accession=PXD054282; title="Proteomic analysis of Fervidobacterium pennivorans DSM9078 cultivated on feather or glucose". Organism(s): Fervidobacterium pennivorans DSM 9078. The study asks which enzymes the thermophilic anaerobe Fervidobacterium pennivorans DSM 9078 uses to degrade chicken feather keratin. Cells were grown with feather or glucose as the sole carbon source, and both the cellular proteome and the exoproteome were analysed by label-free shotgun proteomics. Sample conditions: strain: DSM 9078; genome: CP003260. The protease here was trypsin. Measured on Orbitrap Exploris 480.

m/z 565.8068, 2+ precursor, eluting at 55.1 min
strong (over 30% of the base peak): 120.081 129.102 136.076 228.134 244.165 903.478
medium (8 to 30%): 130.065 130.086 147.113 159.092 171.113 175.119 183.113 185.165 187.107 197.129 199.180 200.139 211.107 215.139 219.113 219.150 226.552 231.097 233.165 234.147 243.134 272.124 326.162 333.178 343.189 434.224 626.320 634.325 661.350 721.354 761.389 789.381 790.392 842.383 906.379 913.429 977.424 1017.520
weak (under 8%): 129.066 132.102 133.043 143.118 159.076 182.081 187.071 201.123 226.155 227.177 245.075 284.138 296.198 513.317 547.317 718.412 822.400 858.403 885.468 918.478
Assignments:
129.102 y1-H2O+
130.086 y1-NH3+
147.113 y1+
200.139 a2+
211.107 b2-NH3+
228.134 b2+
333.178 y3+
434.224 y4+
661.350 y6+
790.392 y7+
885.468 y8-H2O+
903.478 y8+
1017.520 y9+
ID: LNLENITGEK [99%]
PTMs: none; Chemical formula: C48H83N13O18; Calculated monoisotopic mass: 1129.5979 Da; Share of listed intensity explained: 35%; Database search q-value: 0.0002; From protein: Uncharacterized protein (Ferpe_1735, H9UE45); Location: 176-185; Neutral mass: 1129.599 Da; Order not shown by the fragments: N5-I6, G8-E9
Likely co-fragmented peptide: WRPWYSTSGTTMPK, 3+, precursor 566.61. Ions: y2+ 244.165, b2+ 343.189, b4+ 626.320, y6+ 634.325, y7+ 721.354, b5+ 789.381, y8+ 822.400